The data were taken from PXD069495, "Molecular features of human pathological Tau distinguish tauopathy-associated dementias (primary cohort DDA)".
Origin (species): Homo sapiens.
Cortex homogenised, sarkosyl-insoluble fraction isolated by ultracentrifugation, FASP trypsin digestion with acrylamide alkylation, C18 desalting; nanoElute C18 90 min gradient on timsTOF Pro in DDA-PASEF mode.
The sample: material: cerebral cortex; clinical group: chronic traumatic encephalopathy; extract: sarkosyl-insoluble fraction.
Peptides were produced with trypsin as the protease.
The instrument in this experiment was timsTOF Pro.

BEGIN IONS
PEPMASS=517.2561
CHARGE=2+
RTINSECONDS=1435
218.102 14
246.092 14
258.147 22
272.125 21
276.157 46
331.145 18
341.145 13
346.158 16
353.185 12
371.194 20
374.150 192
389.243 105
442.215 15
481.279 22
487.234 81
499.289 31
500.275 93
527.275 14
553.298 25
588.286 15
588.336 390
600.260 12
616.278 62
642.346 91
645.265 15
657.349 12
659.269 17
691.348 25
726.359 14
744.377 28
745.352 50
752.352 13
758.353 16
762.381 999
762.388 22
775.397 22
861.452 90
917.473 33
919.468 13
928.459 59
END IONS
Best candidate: DGVC[+71.0371]AQIEK
Match confidence: secure, 99%
Modified residues: propionamide on C4; Calculated mass: 1032.4910 Da; Precursor error: +6.4 ppm; Explained intensity: 81%; Bond coverage: 5 of 8; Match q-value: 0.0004; From protein: CaM kinase-like vesicle-associated protein (CAMKV, Q8NCB2); Organism: Homo sapiens; Neutral mass: 1032.498 Da; Residues the ladder does not order: D1-G2, A5-Q6, E8-K9
Interpreted peaks:
* 246.092 = internal C[+71.0371]A
* 258.147 = y(2)-H2O
* 272.125 = b(3)
* 276.157 = y(2)
* 331.145 = internal GVC[+71.0371]
* 353.185 = internal QIE-H2O
* 371.194 = internal QIE
* 374.150 = internal C[+71.0371]AQ
* 389.243 = y(3)
* 487.234 = internal C[+71.0371]AQI
* 499.289 = y(4)-H2O
* 500.275 = y(4)-NH3
* 588.336 = y(5)
* 645.265 = b(6)
* 744.377 = y(6)-H2O
* 745.352 = y(6)-NH3
* 758.353 = b(7)
* 762.381 = y(6)
* 861.452 = y(7)